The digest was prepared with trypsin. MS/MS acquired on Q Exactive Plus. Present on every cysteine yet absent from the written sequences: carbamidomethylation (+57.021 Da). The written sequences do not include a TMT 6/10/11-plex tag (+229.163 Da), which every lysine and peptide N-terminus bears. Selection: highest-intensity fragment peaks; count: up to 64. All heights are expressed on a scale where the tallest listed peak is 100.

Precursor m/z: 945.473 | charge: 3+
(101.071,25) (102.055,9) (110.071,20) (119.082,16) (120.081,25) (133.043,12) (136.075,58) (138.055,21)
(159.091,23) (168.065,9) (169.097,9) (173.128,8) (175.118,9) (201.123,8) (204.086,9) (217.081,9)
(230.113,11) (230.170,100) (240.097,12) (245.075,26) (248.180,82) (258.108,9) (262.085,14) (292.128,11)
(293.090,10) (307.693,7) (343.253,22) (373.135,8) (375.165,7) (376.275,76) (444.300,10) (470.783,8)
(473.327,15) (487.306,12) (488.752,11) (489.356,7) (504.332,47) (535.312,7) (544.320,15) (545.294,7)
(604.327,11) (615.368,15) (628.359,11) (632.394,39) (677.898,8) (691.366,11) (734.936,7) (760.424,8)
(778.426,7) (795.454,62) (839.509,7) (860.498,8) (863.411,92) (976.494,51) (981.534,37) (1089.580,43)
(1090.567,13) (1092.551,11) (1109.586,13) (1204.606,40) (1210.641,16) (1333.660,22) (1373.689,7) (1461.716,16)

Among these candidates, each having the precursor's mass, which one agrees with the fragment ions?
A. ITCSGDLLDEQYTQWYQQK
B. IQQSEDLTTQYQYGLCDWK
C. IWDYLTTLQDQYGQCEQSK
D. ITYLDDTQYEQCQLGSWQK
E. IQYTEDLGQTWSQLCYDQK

ITCSGDLLDEQYTQWYQQK, option A.

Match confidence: 0.99
Marked peaks:
mz,ion
101.071,immonium Q
102.055,immonium E
133.043,immonium C(cam)
136.075,immonium Y
159.091,immonium W
217.081,int(DE-CO)
230.113,int(TQ)
230.170,cleaved tag
240.097,int(EQ-H2O)
245.075,int(DE)
258.108,int(EQ)
262.085,int(TC)
292.128,int(QY)
343.253,b1
373.135,int(DEQ)
376.275,y1
444.300,b2
487.306,y2-NH3
504.332,y2
604.327,b3
615.368,y3-NH3
632.394,y3
691.366,b4
778.426,y4-NH3
795.454,y4
863.411,b6
976.494,b7
981.534,y5
1089.580,b8
1109.586,y6
1204.606,b9
1210.641,y7
1333.660,b10
1373.689,y8
1461.716,b11